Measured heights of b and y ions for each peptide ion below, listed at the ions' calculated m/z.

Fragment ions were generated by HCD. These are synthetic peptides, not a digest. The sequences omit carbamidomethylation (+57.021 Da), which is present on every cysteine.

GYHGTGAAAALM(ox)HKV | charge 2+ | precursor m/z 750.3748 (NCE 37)
246.181 (49%) "y2"
358.151 (100%) "b3"
383.240 (69%) "y3"
415.172 (42%) "b4"
429.199 (10%) "b10^2+"
485.741 (13%) "b11^2+"
516.220 (20%) "b5"
530.276 (18%) "y4"
573.242 (9%) "b6"
640.332 (13%) "y13^2+"
643.360 (11%) "y5"
644.279 (25%) "b7"
715.316 (18%) "b8"
786.353 (30%) "b9"
857.390 (37%) "b10"
970.474 (26%) "b11"
984.530 (11%) "y10"
1085.577 (11%) "y11"
1142.599 (22%) "y12"

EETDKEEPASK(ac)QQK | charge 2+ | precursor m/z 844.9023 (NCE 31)
147.113 (5%) "y1"
259.092 (9%) "b2"
275.171 (10%) "y2"
403.230 (7%) "y3"
475.167 (4%) "b4"
573.336 (9%) "y4"
603.262 (11%) "b5"
607.822 (18%) "y10^2+"
660.367 (16%) "y5"
665.336 (9%) "y11^2+"
715.860 (18%) "y12^2+"
731.405 (4%) "y6"
732.305 (18%) "b6"
780.381 (5%) "y13^2+"
828.457 (100%) "y7"
861.347 (28%) "b7"
957.500 (27%) "y8"
1029.437 (4%) "b9"
1086.543 (33%) "y9"
1116.469 (2%) "b10"
1214.638 (10%) "y10"
1286.575 (4%) "b11"
1329.664 (5%) "y11"
1414.633 (2%) "b12"
1430.712 (2%) "y12"

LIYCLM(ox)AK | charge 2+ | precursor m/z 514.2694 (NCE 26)
218.150 (1%) "y2"
227.175 (26%) "b2"
365.185 (4%) "y3"
390.239 (1%) "b3"
401.185 (22%) "y6^2+"
457.727 (3%) "y7^2+"
478.269 (9%) "y4"
638.300 (17%) "y5"
801.363 (100%) "y6"
914.447 (8%) "y7"

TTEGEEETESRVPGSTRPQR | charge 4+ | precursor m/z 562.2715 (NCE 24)
203.103 (16%) "b2"
332.145 (1%) "b3"
414.234 (2%) "y11^3+"
449.746 (1%) "y8^2+"
490.931 (2%) "y13^3+"
533.945 (3%) "y14^3+"
576.959 (8%) "y15^3+"
619.973 (4%) "y16^3+"
638.980 (42%) "y17^3+"
681.995 (100%) "y18^3+"
715.677 (11%) "y19^3+"

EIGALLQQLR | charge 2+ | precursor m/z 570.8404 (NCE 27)
175.119 (12%) "y1"
243.134 (20%) "b2"
288.203 (10%) "y2"
300.155 (8%) "b3"
329.206 (3%) "y5^2+"
371.193 (14%) "b4"
385.748 (10%) "y6^2+"
416.262 (23%) "y3"
421.266 (2%) "y7^2+"
449.777 (5%) "y8^2+"
484.277 (9%) "b5"
506.319 (3%) "y9^2+"
544.320 (74%) "y4"
597.361 (3%) "b6"
657.404 (97%) "y5"
770.488 (62%) "y6"
841.525 (11%) "y7"
898.547 (100%) "y8"

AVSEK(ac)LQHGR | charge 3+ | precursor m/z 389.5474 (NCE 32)
171.113 (46%) "b2"
175.119 (62%) "y1"
232.140 (37%) "y2"
258.145 (8%) "b3"
369.199 (68%) "y3"
387.187 (60%) "b4"
390.727 (56%) "y6^2+"
497.258 (90%) "y4"
498.765 (41%) "y8^2+"
610.342 (100%) "y5"
780.448 (53%) "y6"

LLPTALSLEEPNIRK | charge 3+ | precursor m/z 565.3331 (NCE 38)
147.113 (5%) "y1"
227.175 (17%) "b2"
303.214 (7%) "y2"
314.200 (27%) "y5^2+"
416.298 (6%) "y3"
443.243 (3%) "y7^2+"
499.785 (5%) "y8^2+"
530.341 (12%) "y4"
543.301 (10%) "y9^2+"
599.843 (7%) "y10^2+"
609.397 (1%) "b6"
627.394 (100%) "y5"
635.362 (6%) "y11^2+"
685.886 (5%) "y12^2+"
734.412 (5%) "y13^2+"
756.436 (33%) "y6"
885.479 (40%) "y7"
998.563 (22%) "y8"
1067.598 (4%) "b10"
1085.595 (45%) "y9"
1198.679 (12%) "y10"
1269.716 (10%) "y11"
1370.764 (5%) "y12"

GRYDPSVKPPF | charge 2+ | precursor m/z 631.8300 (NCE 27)
263.139 (14%) "y2"
360.192 (100%) "y3"
488.287 (4%) "y4"
492.220 (32%) "b4"
500.764 (26%) "b9^2+"
549.291 (4%) "b10^2+"
676.305 (2%) "b6"
771.440 (9%) "y7"
775.373 (11%) "b7"
903.468 (93%) "b8"